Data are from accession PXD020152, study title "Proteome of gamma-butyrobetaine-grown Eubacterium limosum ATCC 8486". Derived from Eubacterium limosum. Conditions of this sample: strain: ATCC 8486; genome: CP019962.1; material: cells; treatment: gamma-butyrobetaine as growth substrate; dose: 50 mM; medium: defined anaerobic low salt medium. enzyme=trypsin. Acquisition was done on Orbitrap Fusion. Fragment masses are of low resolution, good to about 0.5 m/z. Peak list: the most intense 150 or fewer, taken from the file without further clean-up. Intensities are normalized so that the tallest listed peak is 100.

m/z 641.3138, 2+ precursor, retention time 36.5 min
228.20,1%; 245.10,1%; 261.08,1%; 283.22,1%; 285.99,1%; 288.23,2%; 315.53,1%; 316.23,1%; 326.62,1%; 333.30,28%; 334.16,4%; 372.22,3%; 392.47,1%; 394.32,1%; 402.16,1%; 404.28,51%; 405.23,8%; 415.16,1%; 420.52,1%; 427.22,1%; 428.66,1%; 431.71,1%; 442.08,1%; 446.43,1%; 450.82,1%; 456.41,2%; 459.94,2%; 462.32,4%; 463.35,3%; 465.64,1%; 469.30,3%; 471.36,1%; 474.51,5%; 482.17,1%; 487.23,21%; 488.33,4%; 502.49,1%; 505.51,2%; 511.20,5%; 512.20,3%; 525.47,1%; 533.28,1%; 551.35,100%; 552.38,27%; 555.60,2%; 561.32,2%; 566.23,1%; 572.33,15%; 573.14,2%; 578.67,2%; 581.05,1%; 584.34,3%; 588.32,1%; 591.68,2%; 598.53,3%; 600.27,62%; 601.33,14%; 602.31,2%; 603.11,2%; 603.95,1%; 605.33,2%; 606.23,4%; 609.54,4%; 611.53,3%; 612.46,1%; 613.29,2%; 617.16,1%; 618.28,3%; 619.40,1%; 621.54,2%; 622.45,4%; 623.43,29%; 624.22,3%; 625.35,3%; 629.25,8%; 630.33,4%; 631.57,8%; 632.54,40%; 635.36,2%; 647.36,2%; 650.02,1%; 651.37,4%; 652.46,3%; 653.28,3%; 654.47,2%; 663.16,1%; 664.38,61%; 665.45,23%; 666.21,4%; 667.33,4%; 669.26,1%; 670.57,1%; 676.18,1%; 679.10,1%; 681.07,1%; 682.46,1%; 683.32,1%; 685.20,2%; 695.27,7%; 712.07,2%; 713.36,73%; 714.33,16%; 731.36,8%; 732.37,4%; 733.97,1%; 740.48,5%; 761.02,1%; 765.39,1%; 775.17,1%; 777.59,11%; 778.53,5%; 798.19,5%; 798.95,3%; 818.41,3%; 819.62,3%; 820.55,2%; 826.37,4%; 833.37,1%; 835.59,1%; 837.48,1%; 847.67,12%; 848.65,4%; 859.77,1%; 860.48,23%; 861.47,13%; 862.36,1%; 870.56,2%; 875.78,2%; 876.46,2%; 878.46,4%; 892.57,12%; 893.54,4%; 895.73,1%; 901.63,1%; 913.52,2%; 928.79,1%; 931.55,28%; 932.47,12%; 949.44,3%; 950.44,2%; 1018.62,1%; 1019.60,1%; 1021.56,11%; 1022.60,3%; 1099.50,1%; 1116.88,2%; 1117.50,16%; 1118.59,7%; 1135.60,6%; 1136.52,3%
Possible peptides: {"EMEDLLFAWK": 0.99}
Modified residues: none; Precursor mass error: +1.5 ppm; Matched intensity: 70%; Backbone bonds with an ion: 7 of 9
Marked peaks:
y2+: 333.30
b3-H2O+: 372.22
y3+: 404.28
y3+ 13C: 405.23
b4-H2O+: 487.23
b4-H2O+ 13C: 488.33
y4+: 551.35
y4+ 13C: 552.38
b5-H2O+: 600.27
b5-H2O+ 13C: 601.33
b5+: 618.28
b5+ 13C: 619.40
precursor-H2O++: 632.54
y5-NH3+: 647.36
y5+: 664.38
y5+ 13C: 665.45
b6-H2O+: 713.36
b6-H2O+ 13C: 714.33
b6+: 731.36
b6+ 13C: 732.37
y6+: 777.59
y6+ 13C: 778.53
b7-H2O+: 860.48
b7-H2O+ 13C: 861.47
b7+: 878.46
y7+: 892.57
y7+ 13C: 893.54
b8-H2O+: 931.55
b8-H2O+ 13C: 932.47
b8+: 949.44
b8+ 13C: 950.44
y8+: 1021.56
y8+ 13C: 1022.60
b9-H2O+: 1117.50
b9-H2O+ 13C: 1118.59